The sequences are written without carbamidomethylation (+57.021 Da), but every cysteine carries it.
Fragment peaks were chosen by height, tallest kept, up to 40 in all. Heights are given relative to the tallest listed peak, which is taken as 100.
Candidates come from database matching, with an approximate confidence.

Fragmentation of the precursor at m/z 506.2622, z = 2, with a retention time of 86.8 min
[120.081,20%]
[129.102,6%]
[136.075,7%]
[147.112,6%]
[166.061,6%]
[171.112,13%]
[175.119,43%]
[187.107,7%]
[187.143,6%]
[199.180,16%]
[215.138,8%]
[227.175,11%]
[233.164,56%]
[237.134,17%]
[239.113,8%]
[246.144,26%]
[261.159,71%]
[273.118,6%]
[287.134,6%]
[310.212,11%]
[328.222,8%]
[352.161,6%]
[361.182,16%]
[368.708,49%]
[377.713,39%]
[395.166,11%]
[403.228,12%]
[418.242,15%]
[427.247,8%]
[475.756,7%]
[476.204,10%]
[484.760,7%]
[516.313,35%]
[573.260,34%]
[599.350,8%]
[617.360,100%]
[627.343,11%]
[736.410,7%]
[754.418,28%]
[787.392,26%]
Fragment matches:
175.119,y1
187.143,int TL-CO
199.180,int LL-CO
215.138,int TL
227.175,int LL
237.134,int VH
239.113,int HT
273.118,y2-NH3
310.212,int TLL-H2O
328.222,int TLL
368.708,y6-H2O^2
377.713,y6^2
395.166,b3
403.228,y3
418.242,y7-H2O^2
427.247,y7^2
516.313,y4
599.350,y5-H2O
617.360,y5
736.410,y6-H2O
754.418,y6
Proposed sequence: [Carbamyl]-DVHTLLDR
Posterior probability: 99%
Not ruled out: none close
Matched intensity: 57% | Bond coverage: 6 of 7 | Protein: Exosome complex component RRP41 (EXOSC4, Q9NPD3) | Location: 223-230 | Taxon: Homo sapiens

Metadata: Sample: Homo sapiens. Sample details: run type: fraction series; strain: HEK293; material: cells; dose: 250 µg peptide; fraction: 02. enzyme=trypsin. Tandem mass spectra were obtained by HCD.